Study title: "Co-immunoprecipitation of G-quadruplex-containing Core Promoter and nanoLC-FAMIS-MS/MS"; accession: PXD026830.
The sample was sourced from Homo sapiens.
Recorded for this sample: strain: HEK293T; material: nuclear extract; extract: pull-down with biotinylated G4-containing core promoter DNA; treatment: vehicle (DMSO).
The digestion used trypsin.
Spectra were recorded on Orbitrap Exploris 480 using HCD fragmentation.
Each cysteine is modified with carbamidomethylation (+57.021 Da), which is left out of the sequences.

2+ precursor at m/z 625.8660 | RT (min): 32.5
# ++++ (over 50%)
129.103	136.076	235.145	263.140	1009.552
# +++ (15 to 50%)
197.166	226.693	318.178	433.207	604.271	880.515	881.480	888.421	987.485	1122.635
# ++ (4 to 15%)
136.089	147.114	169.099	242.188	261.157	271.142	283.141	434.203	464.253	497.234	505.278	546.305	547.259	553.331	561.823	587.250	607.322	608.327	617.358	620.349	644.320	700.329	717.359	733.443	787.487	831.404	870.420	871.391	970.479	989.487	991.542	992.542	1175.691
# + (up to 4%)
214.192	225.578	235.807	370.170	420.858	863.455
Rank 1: KIEFLRPGYK
Probability correct: 99%
PTMs: none
Molecular formula: C60H95N15O14
Theoretical neutral mass: 1249.7183 Da
Intensity explained: 42%
Bond coverage: 7 of 9
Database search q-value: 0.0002
Order not shown by the fragments: P7-Y9
Identified fragments: 129.103 is y1-H2O, 136.076 is imm. Y, 147.114 is y1, 214.192 is a2, 242.188 is b2, 464.253 is y4, 505.278 is y8²⁺, 546.305 is EFLR internal, 561.823 is y9²⁺, 617.358 is parent-NH3²⁺, 620.349 is y5, 733.443 is y6, 787.487 is b6, 880.515 is y7, 991.542 is y8-H2O, 1009.552 is y8, 1122.635 is y9